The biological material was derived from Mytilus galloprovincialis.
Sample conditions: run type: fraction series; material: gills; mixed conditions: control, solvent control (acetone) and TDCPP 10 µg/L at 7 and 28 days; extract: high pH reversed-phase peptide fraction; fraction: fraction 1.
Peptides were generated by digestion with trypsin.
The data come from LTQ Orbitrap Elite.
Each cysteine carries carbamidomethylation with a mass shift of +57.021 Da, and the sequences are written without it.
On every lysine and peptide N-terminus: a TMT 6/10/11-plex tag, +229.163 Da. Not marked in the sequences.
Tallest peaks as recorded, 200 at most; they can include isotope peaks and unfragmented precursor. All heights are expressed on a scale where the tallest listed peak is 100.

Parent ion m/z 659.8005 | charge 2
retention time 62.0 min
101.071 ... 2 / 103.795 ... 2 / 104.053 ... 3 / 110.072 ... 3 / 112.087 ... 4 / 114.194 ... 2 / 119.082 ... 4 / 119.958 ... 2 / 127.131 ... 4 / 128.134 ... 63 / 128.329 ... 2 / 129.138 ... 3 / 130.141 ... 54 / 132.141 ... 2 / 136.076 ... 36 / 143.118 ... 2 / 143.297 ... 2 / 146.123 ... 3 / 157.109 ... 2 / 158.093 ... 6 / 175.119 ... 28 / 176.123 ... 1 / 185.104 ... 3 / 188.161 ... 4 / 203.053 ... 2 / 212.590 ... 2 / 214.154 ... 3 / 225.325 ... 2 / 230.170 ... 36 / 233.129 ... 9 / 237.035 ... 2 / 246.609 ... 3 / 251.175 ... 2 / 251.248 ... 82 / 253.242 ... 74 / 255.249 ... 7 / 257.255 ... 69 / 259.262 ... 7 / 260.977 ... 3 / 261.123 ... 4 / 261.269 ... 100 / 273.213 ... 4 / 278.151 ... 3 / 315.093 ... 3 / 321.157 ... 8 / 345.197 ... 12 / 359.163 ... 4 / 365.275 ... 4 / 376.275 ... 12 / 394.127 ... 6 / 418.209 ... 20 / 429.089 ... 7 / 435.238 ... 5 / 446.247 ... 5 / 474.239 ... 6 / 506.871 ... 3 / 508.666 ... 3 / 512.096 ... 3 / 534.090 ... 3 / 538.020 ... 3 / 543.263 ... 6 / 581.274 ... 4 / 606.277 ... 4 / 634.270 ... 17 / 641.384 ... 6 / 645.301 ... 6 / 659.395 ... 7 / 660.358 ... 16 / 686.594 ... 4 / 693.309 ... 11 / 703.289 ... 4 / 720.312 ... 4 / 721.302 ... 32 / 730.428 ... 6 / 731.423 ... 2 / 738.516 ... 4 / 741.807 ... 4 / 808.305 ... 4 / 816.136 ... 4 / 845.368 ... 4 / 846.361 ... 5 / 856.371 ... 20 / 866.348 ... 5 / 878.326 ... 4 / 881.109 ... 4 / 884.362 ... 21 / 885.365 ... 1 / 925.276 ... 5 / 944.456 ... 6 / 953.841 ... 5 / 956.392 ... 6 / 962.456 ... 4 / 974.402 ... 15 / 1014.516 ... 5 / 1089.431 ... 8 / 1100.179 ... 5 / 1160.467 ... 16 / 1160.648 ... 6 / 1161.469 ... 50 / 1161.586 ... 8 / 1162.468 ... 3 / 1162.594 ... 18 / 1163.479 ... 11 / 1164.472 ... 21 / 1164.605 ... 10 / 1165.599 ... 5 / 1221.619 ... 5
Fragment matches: 112.087 = immonium R-17; 127.131 = reporter; 128.134 = reporter; 129.138 = reporter; 130.141 = reporter; 136.076 = immonium Y; 157.109 = y1-18; 158.093 = y1-17; 175.119 = y1; 176.123 = y1 iso1; 230.170 = cleaved tag; 321.157 = y2-17; 345.197 = b1; 418.209 = y3-17; 435.238 = y3; 446.247 = a2; 474.239 = b2; 581.274 = y4-17; 606.277 = a3; 634.270 = b3; 693.309 = a4; 703.289 = b4-18; 721.302 = b4; 845.368 = y6; 856.371 = a5; 866.348 = b5-18; 884.362 = b5; 885.365 = b5 iso1; 956.392 = y7-18; 974.402 = y7
Candidate: DECSYPYR (very high, 99%)
PTMs: only the fixed ones
Calculated monoisotopic mass: 1317.5862 Da
Precursor error: +0.2 ppm
Intensity explained: 37%
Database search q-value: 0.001
Observed mass: 1317.586 Da